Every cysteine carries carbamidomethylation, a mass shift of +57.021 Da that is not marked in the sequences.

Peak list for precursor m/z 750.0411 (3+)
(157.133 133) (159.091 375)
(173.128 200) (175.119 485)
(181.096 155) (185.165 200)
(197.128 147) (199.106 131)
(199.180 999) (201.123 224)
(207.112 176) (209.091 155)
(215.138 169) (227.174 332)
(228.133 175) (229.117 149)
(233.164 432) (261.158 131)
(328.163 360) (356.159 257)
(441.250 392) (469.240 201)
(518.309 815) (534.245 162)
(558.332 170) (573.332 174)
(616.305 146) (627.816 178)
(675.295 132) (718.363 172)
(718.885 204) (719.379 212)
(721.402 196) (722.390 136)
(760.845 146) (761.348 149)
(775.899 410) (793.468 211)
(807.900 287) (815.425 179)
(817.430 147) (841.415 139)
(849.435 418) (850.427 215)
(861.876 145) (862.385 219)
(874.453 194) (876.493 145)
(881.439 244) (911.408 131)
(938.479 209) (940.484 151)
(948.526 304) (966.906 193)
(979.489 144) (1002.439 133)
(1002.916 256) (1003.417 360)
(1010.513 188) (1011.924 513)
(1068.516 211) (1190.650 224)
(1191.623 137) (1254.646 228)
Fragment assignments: 175.12 y1 +R, 518.31 y4 +PFV, 793.47 y6 +FK, 1254.65 y9 +WQM(ox), 807.90 y12^2 +NM(ox)V, 881.44 y13^2 +F, 1190.65 y9-64, 775.90 y12-64^2, 849.44 y13-64^2, 209.09 b2-18, 356.16 b3-18, 469.24 b4-18, 616.31 b5-18, 199.11 a2, 159.09 immonium W
Match: EPFLFNM(ox)VWQM(ox)FKPFVR, 0.90
PTMs: oxidation on M7 and oxidation on M11
Chemical formula: C109H154N24O24S2
Calculated monoisotopic mass: 2247.1009 Da
Intensity explained: 30%
Backbone bonds with an ion: 6 of 16
From protein: CRAL-TRIO domain-containing protein (A0A7M7QIM4)
Location: 205-221
Observed mass: 2247.101 Da

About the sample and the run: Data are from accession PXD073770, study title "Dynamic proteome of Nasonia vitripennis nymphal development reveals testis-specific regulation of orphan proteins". Organism: Nasonia vitripennis. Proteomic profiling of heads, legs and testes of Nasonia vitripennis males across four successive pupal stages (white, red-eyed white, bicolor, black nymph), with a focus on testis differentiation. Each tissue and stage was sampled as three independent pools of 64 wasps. The proteins had been digested by trypsin. The peptides were measured on Q Exactive HF.